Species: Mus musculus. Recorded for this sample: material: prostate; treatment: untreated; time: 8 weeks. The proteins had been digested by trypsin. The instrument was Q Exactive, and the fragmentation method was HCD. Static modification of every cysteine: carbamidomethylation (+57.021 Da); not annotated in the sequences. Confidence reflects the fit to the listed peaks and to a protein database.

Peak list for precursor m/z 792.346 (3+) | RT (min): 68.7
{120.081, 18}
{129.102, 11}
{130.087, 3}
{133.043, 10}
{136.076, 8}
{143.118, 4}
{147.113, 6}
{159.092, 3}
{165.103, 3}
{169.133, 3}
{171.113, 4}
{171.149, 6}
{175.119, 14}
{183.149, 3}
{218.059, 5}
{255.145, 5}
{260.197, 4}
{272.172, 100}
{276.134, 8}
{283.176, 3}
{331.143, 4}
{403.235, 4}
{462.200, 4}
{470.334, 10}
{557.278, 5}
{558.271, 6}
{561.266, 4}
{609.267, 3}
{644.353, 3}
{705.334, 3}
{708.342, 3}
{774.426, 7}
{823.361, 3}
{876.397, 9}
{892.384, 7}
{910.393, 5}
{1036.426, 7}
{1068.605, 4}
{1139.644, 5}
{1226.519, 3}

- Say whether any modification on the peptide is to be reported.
  Yes: deamidation on N7.

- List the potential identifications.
  VPSNYFN[+0.9840]SVCGLCGNFNGDPR [95%]

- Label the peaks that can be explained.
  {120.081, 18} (immonium F)
{129.102, 11} (none)
{130.087, 3} (none)
{133.043, 10} (immonium C(cam))
{136.076, 8} (immonium Y)
{143.118, 4} (internal GL-CO)
{147.113, 6} (none)
{159.092, 3} (none)
{165.103, 3} (none)
{169.133, 3} (a2)
{171.113, 4} (internal GL)
{171.149, 6} (none)
{175.119, 14} (y1)
{183.149, 3} (none)
{218.059, 5} (internal CG)
{255.145, 5} (y2-NH3)
{260.197, 4} (none)
{272.172, 100} (y2)
{276.134, 8} (none)
{283.176, 3} (none)
{331.143, 4} (internal CGL)
{403.235, 4} (none)
{462.200, 4} (internal PSNY)
{470.334, 10} (none)
{557.278, 5} (none)
{558.271, 6} (y5)
{561.266, 4} (b5)
{609.267, 3} (internal PSNYF)
{644.353, 3} (none)
{705.334, 3} (y6)
{708.342, 3} (b6)
{774.426, 7} (none)
{823.361, 3} (b7)
{876.397, 9} (y8)
{892.384, 7} (b8-H2O)
{910.393, 5} (b8)
{1036.426, 7} (y9)
{1068.605, 4} (none)
{1139.644, 5} (none)
{1226.519, 3} (b11)

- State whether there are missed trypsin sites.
  No missed cleavages.